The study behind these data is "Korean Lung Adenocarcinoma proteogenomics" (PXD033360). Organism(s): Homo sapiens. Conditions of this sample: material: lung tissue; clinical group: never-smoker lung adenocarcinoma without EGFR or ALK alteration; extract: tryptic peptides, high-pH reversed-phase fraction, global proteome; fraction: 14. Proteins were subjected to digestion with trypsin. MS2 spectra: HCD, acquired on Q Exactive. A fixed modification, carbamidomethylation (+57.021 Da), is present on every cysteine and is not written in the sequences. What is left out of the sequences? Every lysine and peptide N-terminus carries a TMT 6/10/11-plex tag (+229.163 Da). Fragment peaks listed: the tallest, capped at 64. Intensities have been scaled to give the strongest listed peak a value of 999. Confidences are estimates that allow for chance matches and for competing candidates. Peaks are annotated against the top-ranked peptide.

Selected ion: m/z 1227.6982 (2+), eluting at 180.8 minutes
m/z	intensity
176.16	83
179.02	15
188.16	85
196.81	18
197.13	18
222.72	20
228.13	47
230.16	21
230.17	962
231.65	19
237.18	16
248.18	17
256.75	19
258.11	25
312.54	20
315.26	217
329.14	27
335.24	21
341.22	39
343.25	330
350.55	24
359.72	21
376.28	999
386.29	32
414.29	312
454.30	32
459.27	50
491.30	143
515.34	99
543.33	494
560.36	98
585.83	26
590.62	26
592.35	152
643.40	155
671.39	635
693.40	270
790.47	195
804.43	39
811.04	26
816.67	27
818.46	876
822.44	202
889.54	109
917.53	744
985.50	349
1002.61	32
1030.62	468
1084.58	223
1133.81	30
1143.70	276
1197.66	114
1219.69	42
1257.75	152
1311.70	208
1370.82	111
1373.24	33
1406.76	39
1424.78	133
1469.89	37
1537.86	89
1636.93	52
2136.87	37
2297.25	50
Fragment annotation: 376.28 y1 +K, 491.30 y2 +D, 592.35 y3 +T, 693.40 y4 +T, 822.44 y5 +E, 985.50 y6 +Y, 1084.58 y7 +V, 1197.66 y8 +L, 1311.70 y9 +N, 1424.78 y10 +L, 1537.86 y11 +L, 1636.93 y12 +V, 343.25 b1 +L, 414.29 b2 +A, 543.33 b3 +E, 671.39 b4 +Q, 818.46 b5 +F, 917.53 b6 +V, 1030.62 b7 +L, 1143.70 b8 +L, 1257.75 b9 +N, 1370.82 b10 +L, 1469.89 b11 +V, 804.43 y5-H2O, 1406.76 y10-H2O, 315.26 a1, 386.29 a2, 515.34 a3, 643.40 a4, 790.47 a5, 889.54 a6, 228.13 int LN, 258.11 int EQ, 329.14 int AEQ, 341.22 int LLN, 454.30 int LLNL, 230.17 cleaved tag
Top hit: LAEQFVLLNLVYETTDK (very strong)
Modified residues: only the fixed ones; Elemental formula: C108[13C]8H186N22[15N]2O33; Calculated mass: 2453.3823 Da; Backbone bonds with an ion: 16 of 16; Protein: Anterior gradient protein 2 homolog (AGR2, O95994); Neutral mass: 2453.382 Da; Order taken from the database: none